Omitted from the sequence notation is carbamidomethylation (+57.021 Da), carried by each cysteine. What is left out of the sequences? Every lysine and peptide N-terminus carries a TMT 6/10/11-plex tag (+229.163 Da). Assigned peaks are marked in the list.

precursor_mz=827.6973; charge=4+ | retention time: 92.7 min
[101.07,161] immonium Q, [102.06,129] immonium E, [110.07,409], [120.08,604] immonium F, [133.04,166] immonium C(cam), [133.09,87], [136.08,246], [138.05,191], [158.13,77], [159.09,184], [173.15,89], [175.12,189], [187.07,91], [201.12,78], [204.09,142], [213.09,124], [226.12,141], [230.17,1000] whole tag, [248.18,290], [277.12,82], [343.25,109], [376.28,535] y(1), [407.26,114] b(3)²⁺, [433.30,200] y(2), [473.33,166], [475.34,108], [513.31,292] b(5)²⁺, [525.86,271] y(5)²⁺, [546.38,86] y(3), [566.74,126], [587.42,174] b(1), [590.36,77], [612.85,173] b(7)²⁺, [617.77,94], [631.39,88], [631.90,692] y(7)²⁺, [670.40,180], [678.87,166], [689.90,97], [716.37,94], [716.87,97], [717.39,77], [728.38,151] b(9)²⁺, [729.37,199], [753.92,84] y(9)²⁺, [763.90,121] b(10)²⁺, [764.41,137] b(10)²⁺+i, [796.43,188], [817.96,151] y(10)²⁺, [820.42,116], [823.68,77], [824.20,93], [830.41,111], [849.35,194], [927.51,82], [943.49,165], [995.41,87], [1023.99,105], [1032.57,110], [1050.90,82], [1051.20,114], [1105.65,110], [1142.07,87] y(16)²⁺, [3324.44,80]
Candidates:
#1 KPEPDAQCAAFQEDPDKFLGK (confidence 0.99)
Calculated monoisotopic mass: 3306.7730 Da | Mass error: -3.9 ppm | Cleavages seen: 13 of 20 | Precursor neutral mass: 3306.760 Da | Cleavage: one end was not made by the enzyme | Stretches of unproven order: P2-E3, P4-D5, A6-Q7, C8-A9, E13-D14, P15-D16, K17-F18

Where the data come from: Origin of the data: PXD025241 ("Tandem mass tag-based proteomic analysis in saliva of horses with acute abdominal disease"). The biological source of the sample is Equus caballus. The study asks how the salivary proteome of horses changes with acute abdominal disease, to find possible biomarkers. Saliva from diseased horses and healthy horses was labelled with TMT 6-plex and run in multiplexed sets, each containing a pooled internal standard. Sample conditions: material: saliva; mixed conditions: acute abdominal disease and healthy horses with pooled internal standard. Cleaved with trypsin. The mass spectrometer used for acquisition was Q Exactive Plus.